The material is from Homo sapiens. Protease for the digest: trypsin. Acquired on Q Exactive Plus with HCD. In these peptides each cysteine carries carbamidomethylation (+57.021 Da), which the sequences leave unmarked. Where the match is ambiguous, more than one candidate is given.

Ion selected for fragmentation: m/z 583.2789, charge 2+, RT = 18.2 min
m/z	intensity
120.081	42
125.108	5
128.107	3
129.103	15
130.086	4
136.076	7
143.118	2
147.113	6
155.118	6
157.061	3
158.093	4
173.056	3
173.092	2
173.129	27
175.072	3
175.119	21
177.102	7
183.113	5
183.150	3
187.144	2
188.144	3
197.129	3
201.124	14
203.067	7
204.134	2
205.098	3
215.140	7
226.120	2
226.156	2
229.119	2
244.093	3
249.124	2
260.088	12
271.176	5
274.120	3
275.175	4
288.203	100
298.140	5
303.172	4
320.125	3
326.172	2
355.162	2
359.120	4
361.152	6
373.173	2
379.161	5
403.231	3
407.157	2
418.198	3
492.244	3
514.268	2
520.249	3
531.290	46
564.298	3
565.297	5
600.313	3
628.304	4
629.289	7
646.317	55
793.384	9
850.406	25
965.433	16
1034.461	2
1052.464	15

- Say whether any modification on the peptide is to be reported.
  Negative.

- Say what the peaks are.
  y1 175.119 | y2 288.203 | y7 793.384 | y8 850.406 | y9 965.433 | y10 1052.464 | b2 201.124 | b4 373.173 | y1-NH3 158.093 | y2-NH3 271.176 | y10-H2O 1034.461 | b2-H2O 183.113 | b3-H2O 298.140 | b4-H2O 355.162 | a2 173.129 | internal-DG 173.056 | internal-SD-CO 175.072 | internal-SD 203.067 | internal-SDG 260.088 | internal-MTS 320.125

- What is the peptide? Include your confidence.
  LSDGDMTSALR (secure)

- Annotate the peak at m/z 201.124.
  The ion observed at m/z 201.124 is b2. It represents the first 2 residues (LS), charge 1+.

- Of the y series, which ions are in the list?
  y1, y2, y7, y8, y9 and y10.

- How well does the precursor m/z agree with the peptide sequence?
  The computed m/z is 583.2795; the error is therefore -1.1 ppm.

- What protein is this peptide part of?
  ATR-interacting protein (ATRIP, Q8WXE1), residues 517 to 527.